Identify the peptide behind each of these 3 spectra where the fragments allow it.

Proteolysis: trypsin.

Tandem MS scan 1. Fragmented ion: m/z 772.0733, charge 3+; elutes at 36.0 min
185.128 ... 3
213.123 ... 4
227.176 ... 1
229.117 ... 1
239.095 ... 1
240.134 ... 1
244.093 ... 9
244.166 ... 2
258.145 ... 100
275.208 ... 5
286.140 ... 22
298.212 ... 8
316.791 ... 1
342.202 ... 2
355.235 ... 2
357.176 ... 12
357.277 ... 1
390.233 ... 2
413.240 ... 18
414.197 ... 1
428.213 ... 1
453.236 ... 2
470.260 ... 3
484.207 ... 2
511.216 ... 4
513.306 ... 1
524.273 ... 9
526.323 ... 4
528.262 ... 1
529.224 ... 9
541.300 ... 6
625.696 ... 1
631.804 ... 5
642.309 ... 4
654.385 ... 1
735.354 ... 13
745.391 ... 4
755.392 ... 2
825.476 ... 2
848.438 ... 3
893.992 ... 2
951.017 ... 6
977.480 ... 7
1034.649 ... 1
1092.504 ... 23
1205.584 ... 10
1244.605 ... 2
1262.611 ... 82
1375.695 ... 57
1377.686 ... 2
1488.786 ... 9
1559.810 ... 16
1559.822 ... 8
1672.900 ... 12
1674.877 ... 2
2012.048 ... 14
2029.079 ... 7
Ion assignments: internal IA (185.128), internal II (227.176), internal DI (229.117), internal QD (244.093), a2 (258.145), y2 (275.208), b2 (286.140), internal IIA (298.212), internal DII (342.202), internal AILG (355.235), internal LQD (357.176), y3 (390.233), internal DIIA (413.240), b3 (414.197), internal LQDI (470.260), b4-H2O (511.216), b4 (529.224), y11++ (631.804), b5 (642.309), y6 (735.354), b6 (755.392), y7 (848.438), y17++ (951.017), y8 (977.480), y9 (1092.504), y10 (1205.584), y11-H2O (1244.605), y11 (1262.611), y12 (1375.695), y13 (1488.786), y14 (1559.822), y15 (1672.900), y18-NH3 (2012.048), y18 (2029.079)
Top candidate: [+57.0215]-DLQDIIAILGLDELSEEDKK
Chance of being right: 35%
Close rivals: D[+57.0215]LQDIIAILGLDELSEEDKK (30%); other (35%)

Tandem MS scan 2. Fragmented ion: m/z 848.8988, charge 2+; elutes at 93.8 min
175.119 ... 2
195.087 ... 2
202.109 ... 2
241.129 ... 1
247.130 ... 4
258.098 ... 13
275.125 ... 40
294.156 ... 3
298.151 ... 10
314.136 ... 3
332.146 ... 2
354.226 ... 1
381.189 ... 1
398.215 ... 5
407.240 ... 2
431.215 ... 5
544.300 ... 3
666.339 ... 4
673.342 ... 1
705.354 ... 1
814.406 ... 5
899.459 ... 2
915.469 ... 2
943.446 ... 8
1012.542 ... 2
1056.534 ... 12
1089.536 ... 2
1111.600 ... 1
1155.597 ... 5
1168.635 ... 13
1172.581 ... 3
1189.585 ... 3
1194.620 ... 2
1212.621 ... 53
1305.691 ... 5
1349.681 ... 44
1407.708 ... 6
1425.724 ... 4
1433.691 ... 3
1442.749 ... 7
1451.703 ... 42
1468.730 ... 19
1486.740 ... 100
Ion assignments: a2 (247.130), b2 (275.125), b3-H2O (314.136), b3 (332.146), b4 (431.215), b5 (544.300), b6 (673.342), b10 (1089.536)
Top candidate: HHGVIETSLDMGMRN
Chance of being right: 85%
Close rivals: other (15%)
Formula: C69H113N23O23S2; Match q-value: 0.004; Cleavage: one end was not made by the enzyme; Stretches of unproven order: T7-D10, M11-N15

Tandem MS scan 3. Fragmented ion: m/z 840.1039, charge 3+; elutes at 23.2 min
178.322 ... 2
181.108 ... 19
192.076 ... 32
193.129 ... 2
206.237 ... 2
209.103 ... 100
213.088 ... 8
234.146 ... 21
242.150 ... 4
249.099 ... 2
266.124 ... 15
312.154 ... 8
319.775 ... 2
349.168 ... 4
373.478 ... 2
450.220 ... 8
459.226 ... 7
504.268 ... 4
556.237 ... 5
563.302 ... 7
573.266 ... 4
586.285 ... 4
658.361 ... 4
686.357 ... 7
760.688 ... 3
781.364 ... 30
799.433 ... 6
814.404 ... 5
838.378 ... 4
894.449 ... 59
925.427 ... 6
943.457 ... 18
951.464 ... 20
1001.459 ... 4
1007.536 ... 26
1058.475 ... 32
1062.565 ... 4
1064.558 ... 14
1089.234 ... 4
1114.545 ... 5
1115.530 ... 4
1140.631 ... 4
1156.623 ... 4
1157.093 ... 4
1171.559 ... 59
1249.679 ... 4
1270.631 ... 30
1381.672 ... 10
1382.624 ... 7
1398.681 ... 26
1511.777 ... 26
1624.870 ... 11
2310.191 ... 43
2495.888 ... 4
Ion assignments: a2 (181.108), b2 (209.103), internal PD (213.088), y2 (234.146), internal LQ (242.150), internal PDV (312.154), y3 (349.168), y4 (450.220), internal PDVF (459.226), b9++ (504.268), y5 (563.302), internal PDVFN (573.266), y10++ (586.285), b7 (781.364), y7 (814.404), b8 (894.449), y8-H2O (925.427), y8 (943.457), b9 (1007.536), y9 (1058.475), y10 (1171.559), y11 (1270.631), y12-NH3 (1381.672), y12 (1398.681), y13 (1511.777), y14 (1624.870), y20 (2310.191)
Top candidate: AHPDVFNLLLQVLDEGH[+57.0215]LTDSK
Chance of being right: 75%
Close rivals: other (25%)